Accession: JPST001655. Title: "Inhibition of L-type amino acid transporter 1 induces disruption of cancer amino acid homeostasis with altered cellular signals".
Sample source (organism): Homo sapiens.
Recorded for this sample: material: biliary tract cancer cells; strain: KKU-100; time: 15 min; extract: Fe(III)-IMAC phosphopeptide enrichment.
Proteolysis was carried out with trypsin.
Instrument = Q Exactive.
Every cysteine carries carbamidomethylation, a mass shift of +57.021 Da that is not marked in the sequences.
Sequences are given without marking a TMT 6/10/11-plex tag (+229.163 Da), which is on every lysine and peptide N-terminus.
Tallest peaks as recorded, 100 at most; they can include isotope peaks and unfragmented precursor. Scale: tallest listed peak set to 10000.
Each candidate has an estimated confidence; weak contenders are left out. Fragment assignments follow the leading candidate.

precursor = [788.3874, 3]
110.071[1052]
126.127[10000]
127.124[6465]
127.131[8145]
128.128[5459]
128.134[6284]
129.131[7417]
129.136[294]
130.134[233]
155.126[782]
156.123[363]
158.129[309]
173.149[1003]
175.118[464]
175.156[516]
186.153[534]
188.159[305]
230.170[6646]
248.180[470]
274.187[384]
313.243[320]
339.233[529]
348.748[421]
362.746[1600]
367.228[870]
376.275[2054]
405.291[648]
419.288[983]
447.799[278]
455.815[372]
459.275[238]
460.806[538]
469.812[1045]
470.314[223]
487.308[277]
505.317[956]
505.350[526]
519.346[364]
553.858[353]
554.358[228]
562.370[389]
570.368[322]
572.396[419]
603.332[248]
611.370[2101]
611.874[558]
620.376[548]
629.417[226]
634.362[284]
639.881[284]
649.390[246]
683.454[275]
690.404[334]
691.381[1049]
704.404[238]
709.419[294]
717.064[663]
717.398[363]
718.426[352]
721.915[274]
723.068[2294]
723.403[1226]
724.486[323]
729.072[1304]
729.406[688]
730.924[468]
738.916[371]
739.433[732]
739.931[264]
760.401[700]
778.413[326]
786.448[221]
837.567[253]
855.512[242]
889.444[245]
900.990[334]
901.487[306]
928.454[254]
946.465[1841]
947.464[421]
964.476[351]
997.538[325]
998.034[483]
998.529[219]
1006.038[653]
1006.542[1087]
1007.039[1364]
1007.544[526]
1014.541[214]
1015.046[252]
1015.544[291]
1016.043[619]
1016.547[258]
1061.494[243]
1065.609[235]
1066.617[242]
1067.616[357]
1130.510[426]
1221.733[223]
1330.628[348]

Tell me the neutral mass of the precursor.
2362.140 Da, i.e. (m/z − 1.00728) × 3.

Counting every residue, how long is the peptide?
14 residues in total.

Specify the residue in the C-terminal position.
Lysine, symbol K.

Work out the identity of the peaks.
- y1 +K, 376.275
- y2 +E, 505.317
- y3 +E, 634.362
- y4 +G, 691.381
- b1 +H, 367.228
- b2 +K, 724.486
- b2 2+, 362.746
- b3 +L, 837.567
- b3 2+, 419.288
- b4 2+ +T, 469.812
- b5 2+ +V, 519.346
- y2-H2O, 487.308
- y5-H3PO4, 760.401
- y6-H3PO4, 889.444
- y7-H3PO4, 946.465
- y8-H3PO4, 1061.494
- b4-H2O 2+, 460.806
- b6-H3PO4 2+, 553.858
- b7-H3PO4, 1221.733
- b7-H3PO4 2+, 611.370
- b8-H3PO4 2+, 639.881
- b9-H3PO4 2+, 704.404
- a1, 339.233
- int KLT, 572.396
- Imm-H, 110.071
- tag ion, 230.170
- tag reporter, 126.127
- tag reporter, 127.124
- tag reporter, 127.131
- tag reporter, 128.128
- tag reporter, 128.134
- tag reporter, 129.131
- tag reporter, 129.136
- tag reporter, 130.134
- b4 2+ M+1, 470.314
- b6-H3PO4 2+ M+1, 554.358
- b7-H3PO4 2+ M+1, 611.874
- y7-H3PO4 M+1, 947.464

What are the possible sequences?
HKLTVS(ph)DGES(ph)GEEK
Certainty: probable
Lower-ranked matches: HKLT(ph)VSDGES(ph)GEEK, unlikely
The site of the modification is ambiguous.

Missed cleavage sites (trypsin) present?
1; cleavage was missed after K2.

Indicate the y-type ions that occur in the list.
y1, y2, y3 and y4.

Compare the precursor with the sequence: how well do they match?
The calculated m/z is 788.3882, so the error is -1.0 ppm.